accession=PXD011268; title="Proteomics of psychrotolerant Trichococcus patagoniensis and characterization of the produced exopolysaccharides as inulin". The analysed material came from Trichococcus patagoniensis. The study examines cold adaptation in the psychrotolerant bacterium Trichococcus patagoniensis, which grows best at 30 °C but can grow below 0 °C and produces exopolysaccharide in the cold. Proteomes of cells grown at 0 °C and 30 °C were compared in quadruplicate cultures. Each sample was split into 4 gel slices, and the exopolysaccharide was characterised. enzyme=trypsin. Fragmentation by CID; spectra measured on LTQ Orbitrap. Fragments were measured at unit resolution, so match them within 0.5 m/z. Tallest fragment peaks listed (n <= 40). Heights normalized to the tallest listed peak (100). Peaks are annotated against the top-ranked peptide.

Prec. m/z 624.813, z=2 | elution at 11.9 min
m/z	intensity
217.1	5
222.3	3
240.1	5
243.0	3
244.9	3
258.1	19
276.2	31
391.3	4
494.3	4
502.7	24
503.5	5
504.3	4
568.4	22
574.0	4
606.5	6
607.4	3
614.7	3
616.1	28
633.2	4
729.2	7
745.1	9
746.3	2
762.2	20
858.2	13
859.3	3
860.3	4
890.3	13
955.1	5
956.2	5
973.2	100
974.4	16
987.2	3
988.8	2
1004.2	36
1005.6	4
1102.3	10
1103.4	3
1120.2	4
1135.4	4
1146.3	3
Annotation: 217.1 a2 | 244.9 b2 | 258.1 y2-H2O | 276.2 y2 | 502.7 y8²⁺ | 568.4 y9²⁺ | 633.2 y5 | 745.1 b6 | 746.3 b6 iso1 | 762.2 y6 | 858.2 b7 | 859.3 b7 iso1 | 890.3 y7 | 955.1 b8-H2O | 973.2 b8 | 974.4 b8 iso1 | 987.2 y8-NH3 | 1004.2 y8 | 1102.3 b9 | 1103.4 b9 iso1 | 1135.4 y9
Best hit: IMNKEEIDEK (very high)
Modifications: none
Formula: C52H89N13O20S
Calculated monoisotopic mass: 1247.6068 Da
Explained intensity: 77%
From protein: Catabolite control protein A (C8U37_109115, A0A2T5IKK2)
Measured neutral mass: 1247.611 Da